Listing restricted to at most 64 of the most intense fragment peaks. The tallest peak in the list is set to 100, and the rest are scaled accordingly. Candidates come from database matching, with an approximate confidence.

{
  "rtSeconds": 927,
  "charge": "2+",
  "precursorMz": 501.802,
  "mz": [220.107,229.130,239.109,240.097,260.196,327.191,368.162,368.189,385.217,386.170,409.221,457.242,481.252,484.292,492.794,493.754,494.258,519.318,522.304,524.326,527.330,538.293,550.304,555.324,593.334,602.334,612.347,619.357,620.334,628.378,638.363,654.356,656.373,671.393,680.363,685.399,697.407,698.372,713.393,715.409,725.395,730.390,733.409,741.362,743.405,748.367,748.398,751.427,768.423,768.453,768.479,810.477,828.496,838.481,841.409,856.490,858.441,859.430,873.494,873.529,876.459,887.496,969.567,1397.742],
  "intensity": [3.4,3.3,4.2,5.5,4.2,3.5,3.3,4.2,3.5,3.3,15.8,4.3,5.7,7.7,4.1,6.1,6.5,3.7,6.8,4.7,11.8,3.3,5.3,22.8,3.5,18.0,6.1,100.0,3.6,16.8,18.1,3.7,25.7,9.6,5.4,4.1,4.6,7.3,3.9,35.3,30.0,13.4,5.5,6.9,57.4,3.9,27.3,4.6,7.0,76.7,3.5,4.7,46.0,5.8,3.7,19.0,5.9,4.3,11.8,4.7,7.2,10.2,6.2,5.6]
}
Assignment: LRDVATSLK
Confidence in the match: confident, 99%
PTMs: none; Elemental formula: C43H79N13O14; Cleavages seen: 7 of 8; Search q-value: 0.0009; Precursor neutral mass: 1001.589 Da; Order not fixed by the main ion series: L1-R2
Matched peaks:
- y2, 260.196
- b3-NH3, 368.189
- b3, 385.217
- b4, 484.292
- parent-H2O++, 492.794
- y5, 519.318
- a5, 527.330
- b5-NH3, 538.293
- b5, 555.324
- a6, 628.378
- b6-H2O, 638.363
- b6, 656.373
- a7, 715.409
- b7-H2O, 725.395
- y7, 733.409
- b7, 743.405
- a8, 828.496
- b8-H2O, 838.481
- b8, 856.490

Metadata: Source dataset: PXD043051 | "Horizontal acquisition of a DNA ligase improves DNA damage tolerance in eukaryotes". Sample from Adineta vaga. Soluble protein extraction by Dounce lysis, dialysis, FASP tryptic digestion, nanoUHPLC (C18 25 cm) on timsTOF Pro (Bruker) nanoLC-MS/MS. Sample conditions: material: whole animal soluble protein extract. The proteins underwent trypsin digestion. Mass spectrometer: timsTOF Pro.